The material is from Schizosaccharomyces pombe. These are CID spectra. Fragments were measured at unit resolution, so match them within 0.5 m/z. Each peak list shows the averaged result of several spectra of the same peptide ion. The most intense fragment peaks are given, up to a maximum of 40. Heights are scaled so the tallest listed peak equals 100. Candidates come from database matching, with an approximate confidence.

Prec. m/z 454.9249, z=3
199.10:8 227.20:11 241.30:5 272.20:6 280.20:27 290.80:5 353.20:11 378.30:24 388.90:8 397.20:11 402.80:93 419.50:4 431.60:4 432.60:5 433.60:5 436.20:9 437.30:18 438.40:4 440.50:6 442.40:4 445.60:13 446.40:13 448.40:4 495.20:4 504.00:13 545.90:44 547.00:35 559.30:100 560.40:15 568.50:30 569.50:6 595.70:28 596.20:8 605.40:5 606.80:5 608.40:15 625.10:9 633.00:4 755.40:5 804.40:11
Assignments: 559.30: y5 | 280.20: y5^2 | 755.40: y7 | 378.30: y7^2 | 495.20: b4 | 608.40: b5 | 353.20: b6^2 | 804.40: b7 | 402.80: b7^2 | 442.40: b8-H2O^2 | 560.40: y5+i
Interpretation: LHFPIPVPPAM[Oxidation]K
Probability correct: 0.90
PTMs: oxidation on M11 | Calculated monoisotopic mass: 1361.7530 Da | Matched intensity: 49% | Backbone bonds with an ion: 4 of 11 | Taxon: Schizosaccharomyces pombe | Order not shown by the fragments: L1-P4, P8-K12